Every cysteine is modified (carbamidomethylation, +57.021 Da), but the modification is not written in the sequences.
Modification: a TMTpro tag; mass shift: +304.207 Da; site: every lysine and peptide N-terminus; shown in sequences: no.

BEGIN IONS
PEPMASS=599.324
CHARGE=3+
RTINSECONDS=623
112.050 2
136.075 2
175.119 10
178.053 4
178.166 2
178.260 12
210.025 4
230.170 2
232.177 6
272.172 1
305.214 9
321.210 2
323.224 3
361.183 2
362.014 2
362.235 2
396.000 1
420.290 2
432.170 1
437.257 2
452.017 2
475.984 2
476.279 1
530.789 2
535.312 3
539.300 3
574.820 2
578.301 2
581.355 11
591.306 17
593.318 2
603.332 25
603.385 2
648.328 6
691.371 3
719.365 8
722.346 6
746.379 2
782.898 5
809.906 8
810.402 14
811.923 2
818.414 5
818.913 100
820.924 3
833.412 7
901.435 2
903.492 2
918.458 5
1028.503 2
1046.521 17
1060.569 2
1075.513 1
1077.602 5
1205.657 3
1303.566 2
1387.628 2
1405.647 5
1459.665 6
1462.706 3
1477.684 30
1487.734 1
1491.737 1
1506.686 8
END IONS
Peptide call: GNDGAP(+15.99)GKNGER, leaning, 70%
Peak identities: 603.332 = y9++, 591.306 = b3, 175.119 = y1, 305.214 = whole tag, 719.365 = b5, 648.328 = b4, 1077.602 = y7, 691.371 = a5, 1205.657 = y9, 539.300 = y7++, 593.318 = p-H2O+++, 530.789 = y7-NH3++, 574.820 = y8++, 362.235 = b1, 1060.569 = y7-NH3, 361.183 = y3, 476.279 = b2

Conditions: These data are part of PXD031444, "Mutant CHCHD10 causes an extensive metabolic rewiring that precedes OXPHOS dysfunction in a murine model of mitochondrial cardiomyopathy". Derived from Mus musculus. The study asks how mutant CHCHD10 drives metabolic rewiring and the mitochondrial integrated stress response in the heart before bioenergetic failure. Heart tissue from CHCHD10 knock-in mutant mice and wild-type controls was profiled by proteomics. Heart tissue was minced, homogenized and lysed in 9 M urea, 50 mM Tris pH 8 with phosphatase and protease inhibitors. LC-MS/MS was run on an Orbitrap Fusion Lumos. Conditions of this sample: material: heart. Proteolysis was carried out with trypsin. The mass spectrometer used was Orbitrap Fusion Lumos, with HCD as the fragmentation method.